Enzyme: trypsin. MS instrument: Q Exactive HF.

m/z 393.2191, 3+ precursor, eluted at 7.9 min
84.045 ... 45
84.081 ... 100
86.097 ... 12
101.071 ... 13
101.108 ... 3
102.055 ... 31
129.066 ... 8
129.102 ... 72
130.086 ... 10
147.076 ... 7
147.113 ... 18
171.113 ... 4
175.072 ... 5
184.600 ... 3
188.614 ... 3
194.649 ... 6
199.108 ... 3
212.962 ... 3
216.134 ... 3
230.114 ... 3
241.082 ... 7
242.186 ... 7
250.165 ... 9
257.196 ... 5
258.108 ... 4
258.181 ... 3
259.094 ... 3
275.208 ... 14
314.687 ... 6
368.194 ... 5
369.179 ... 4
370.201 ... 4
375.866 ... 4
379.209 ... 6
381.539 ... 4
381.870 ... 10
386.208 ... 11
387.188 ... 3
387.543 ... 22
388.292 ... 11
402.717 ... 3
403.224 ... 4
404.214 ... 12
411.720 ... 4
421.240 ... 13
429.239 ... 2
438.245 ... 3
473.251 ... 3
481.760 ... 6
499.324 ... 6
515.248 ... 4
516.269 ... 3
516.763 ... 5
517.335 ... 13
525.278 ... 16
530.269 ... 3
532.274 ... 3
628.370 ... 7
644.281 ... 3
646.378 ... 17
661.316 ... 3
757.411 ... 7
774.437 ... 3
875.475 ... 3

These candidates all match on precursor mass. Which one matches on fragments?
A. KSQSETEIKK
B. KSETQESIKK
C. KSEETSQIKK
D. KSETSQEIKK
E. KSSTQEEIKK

It is E, KSSTQEEIKK.

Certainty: 99%
What each peak is:
84.045 imm E-H2O
84.081 imm K-NH3
86.097 imm L/I
101.071 imm Q
101.108 a1
102.055 imm E
129.102 y1-H2O
130.086 y1-NH3
147.076 internal SS-CO
147.113 y1
175.072 internal SS
194.649 y3++
199.108 b2-NH3
216.134 b2
230.114 internal TQ
241.082 internal EE-H2O
242.186 internal IK
250.165 y4-H2O++
257.196 y2-H2O
258.108 internal QE
258.181 y2-NH3
259.094 internal EE
275.208 y2
314.687 y5-H2O++
379.209 y6-NH3++
386.208 b4-H2O
387.188 b4-NH3
387.543 precursor-NH3+++
388.292 y3
404.214 b4
429.239 y7-H2O++
438.245 y7++
473.251 y8-NH3++
481.760 y8++
499.324 y4-H2O
515.248 b5-NH3
516.269 b9++
516.763 y9-NH3++
517.335 y4
525.278 y9++
532.274 b5
628.370 y5-H2O
646.378 y5
661.316 b6
757.411 y6-NH3
774.437 y6
875.475 y7